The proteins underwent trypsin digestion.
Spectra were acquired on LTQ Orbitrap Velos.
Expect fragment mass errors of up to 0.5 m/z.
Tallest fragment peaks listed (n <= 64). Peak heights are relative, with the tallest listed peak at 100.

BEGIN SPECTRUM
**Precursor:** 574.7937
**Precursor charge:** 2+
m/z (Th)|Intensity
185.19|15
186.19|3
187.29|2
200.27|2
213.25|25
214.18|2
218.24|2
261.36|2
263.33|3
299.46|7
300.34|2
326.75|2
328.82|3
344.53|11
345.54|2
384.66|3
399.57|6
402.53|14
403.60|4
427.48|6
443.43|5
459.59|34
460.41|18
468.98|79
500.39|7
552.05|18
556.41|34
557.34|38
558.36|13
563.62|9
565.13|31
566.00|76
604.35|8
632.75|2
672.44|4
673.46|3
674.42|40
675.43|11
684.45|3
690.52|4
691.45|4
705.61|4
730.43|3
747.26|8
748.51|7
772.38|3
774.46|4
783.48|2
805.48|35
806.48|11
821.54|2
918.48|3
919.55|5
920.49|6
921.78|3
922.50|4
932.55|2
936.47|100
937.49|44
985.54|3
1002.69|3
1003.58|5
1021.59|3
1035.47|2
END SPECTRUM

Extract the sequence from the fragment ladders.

Precursor at m/z 574.7937 and 2+, hence neutral mass 1147.573 Da.

y series, read from the C-terminus, starting from water plus a proton (19.018):
y2 218.24: +199.22 = a gap that fits A + K/Q (order open)
y4 402.53: +184.29 = a gap that fits A + L/I, or P + S (order open)
y5 459.59: +57.06 = G
y7 674.42: +214.83 = a gap that fits K/Q + S, or N + T (order open)
y8 805.48: +131.06 = M
y9 936.47: +130.99 = M
y10 1035.47: +99.00 = V
Between the last y ion and the whole peptide (MH+): 113.11 = L/I

b series, N-terminal residue first, counted from a proton (1.007):
b2 213.25: +212.24 = a gap that fits D + P, or L/I + V (order open)
b3 344.53: +131.28 = M
b? 690.52: +345.99 = a gap, not read here
b? 1002.69: +312.17 = a mass that would fit R + R
Beyond the last b ion, up to the whole peptide (MH+, less water): 127.88 = K/Q

Given the precursor mass, the b ion at 1002.69 and the y ion at 218.24 break bonds that are 71.34 apart: A

Putting the steps together: LVMM{214.83}G{184.29}A(K/Q). This is not a full sequence. Leu and Ile weigh the same, so both are written L.

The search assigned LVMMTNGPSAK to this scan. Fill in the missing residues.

TN accounts for the 214.83 gap (calc. 215.091).
PS accounts for the 184.29 gap (calc. 184.085).
Total: 1147.573 Da calculated, 1147.573 Da from the precursor.

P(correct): 99%
Annotation:
936.47: y9
468.98: y9^2+
566.00: precursor-H2O^2+
937.49: y9 isotope
674.42: y7
805.48: y8
459.59: y5
213.25: b2
185.19: a2
402.53: y4
344.53: b3
806.48: y8 isotope
675.43: y7 isotope
919.55: y9-NH3
403.60: y4 isotope
672.44: b6-H2O
690.52: b6
918.48: y9-H2O
1002.69: b10
730.43: b7-NH3
985.54: b10-NH3
1035.47: y10
218.24: y2
200.27: y2-H2O